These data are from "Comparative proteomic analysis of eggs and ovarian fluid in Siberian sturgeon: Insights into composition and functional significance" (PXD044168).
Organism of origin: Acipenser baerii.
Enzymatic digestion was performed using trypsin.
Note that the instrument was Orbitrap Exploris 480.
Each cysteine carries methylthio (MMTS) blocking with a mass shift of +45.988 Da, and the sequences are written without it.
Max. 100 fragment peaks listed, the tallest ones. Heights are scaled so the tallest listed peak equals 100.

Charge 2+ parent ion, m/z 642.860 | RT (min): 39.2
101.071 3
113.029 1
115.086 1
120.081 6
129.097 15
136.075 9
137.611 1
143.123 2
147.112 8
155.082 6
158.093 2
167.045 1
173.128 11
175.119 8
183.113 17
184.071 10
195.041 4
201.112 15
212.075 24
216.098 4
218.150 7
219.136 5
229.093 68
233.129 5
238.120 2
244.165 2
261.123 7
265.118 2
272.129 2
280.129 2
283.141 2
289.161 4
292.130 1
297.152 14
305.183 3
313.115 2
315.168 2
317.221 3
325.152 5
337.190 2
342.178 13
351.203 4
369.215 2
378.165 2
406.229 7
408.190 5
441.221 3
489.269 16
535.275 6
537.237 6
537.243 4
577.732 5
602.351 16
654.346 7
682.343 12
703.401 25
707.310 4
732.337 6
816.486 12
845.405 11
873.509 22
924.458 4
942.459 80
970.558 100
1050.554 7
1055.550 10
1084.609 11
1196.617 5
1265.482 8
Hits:
#1 VTNPGLTIGDVAK (99%)
Mods: none
Calculated monoisotopic mass: 1283.7085 Da
Share of listed intensity explained: 39%
Backbone bonds with an ion: 10 of 12
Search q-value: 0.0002
Precursor neutral mass: 1283.705 Da
Residues whose order the peaks leave open: V1-T2, G9-D10
Fragment ions:
ion	m/z
y1	147.112
a2	173.128
b2-H2O	183.113
y2	218.150
b3-H2O	297.152
b3	315.168
y3	317.221
internal-PGLT	369.215
y5	489.269
y6	602.351
y7	703.401
y8	816.486
y9	873.509
y10	970.558
b11-NH3	1050.554
y11	1084.609
Looks chimeric with: NNIPYFETSAK, 2+, precursor 642.32. Ions: b2 229.093, y3 305.183, b3 342.178, y4 406.229, y5 535.275, y6 682.343, y7 845.405, y8 942.459, y9 1055.550